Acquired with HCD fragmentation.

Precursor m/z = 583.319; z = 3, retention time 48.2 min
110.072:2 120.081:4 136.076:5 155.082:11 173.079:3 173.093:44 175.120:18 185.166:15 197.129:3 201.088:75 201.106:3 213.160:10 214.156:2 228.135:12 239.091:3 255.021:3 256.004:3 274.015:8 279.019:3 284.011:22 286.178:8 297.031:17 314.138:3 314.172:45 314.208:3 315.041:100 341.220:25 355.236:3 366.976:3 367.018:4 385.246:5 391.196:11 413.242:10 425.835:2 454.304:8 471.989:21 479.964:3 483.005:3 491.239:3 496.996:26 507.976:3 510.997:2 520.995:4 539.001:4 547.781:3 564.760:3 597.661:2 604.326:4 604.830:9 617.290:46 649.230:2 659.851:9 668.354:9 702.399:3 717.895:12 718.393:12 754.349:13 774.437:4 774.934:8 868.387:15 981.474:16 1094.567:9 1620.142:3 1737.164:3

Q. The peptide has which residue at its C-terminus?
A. R = arginine.

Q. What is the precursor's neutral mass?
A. The expression (m/z − 1.00728) × 3 evaluates to 1746.935 Da.

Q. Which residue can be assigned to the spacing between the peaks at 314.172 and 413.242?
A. With a residue mass of 99.068, valine (V) matches the gap of 99.070.

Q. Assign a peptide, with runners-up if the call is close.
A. AEIVQILLNHPETDR (high)

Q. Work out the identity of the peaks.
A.
mz,ion
110.072,immonium H
173.093,a2
175.120,y1
185.166,IV-CO internal
201.088,b2
213.160,IV internal
228.135,VQ internal
286.178,a3
314.172,b3
341.220,IVQ internal
355.236,QIL internal
385.246,a4
391.196,y3
413.242,b4
454.304,IVQI internal
491.239,y8++
547.781,y9++
604.326,y10++
617.290,y5
659.851,y11-NH3++
668.354,y11++
717.895,y12++
718.393,y12++ M+1
754.349,y6
774.437,y13++
868.387,y7
981.474,y8
1094.567,y9

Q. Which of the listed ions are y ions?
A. y1, y3, y5, y6, y7, y8, y9, y10, y11, y12 and y13.

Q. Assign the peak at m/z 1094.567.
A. m/z 1094.567 is y9: the last 9 residues (LLNHPETDR), charge 1+.

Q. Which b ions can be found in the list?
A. b2, b3 and b4.

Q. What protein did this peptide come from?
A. Krev interaction trapped protein 1 (KRIT1, O00522), residues 368 to 382.